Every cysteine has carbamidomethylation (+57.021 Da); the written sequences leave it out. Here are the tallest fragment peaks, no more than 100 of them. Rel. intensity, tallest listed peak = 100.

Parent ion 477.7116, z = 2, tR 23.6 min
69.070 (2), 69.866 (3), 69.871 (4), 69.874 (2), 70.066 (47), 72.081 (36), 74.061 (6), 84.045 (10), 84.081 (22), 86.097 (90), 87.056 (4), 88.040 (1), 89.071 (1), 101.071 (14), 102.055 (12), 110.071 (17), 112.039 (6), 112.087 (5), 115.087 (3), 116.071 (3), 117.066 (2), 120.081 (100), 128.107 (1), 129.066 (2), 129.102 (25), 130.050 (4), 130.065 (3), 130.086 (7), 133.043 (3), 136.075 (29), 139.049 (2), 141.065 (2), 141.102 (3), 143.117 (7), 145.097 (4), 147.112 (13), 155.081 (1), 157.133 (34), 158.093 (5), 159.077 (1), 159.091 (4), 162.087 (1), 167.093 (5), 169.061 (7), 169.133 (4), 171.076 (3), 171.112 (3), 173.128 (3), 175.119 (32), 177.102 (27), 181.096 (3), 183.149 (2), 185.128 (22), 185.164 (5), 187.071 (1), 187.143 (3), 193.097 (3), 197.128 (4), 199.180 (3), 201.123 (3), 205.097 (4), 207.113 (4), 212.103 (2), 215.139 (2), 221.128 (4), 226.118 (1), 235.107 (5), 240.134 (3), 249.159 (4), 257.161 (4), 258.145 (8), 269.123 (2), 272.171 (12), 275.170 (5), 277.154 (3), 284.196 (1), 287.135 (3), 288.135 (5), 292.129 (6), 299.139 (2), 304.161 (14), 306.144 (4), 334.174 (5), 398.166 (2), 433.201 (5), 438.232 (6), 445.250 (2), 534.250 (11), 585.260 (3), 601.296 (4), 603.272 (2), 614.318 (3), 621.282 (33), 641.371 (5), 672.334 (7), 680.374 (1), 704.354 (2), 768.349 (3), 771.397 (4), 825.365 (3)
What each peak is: 120.081 is F immonium, 621.282 is y5, 175.119 is y1, 304.161 is y2, 102.055 is a1, 534.250 is y4, 84.045 is E-H2O immonium, 169.061 is b2-H2O, 74.061 is T immonium, 292.129 is internal GFS, 158.093 is y1-NH3, 433.201 is y3, 112.087 is R-NH3 immonium, 130.050 is b1, 306.144 is a3, 287.135 is y2-NH3, 768.349 is y6, 825.365 is y7, 603.272 is y5-H2O, 187.071 is b2, 159.077 is a2
Proposed peptides:
1) (ac)-SGFSTEER: almost certain, 99%
Modified residues: acetylation on the N-terminus
Calculated mass: 953.4090 Da
Bonds covered: 7 of 7
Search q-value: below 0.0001
Measured neutral mass: 953.409 Da
Order taken from the database: none

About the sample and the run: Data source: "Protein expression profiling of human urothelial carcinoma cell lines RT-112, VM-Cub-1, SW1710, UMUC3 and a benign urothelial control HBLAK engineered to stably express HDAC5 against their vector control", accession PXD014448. Organism: Homo sapiens. Sample details: strain: UM-UC-3; material: cultured cells; genotype: empty vector control; health: urothelial carcinoma; medium: DMEM GlutaMAX with 10% fetal calf serum. The enzyme used for digestion was trypsin. The spectra come from Q Exactive, and fragmentation was by HCD.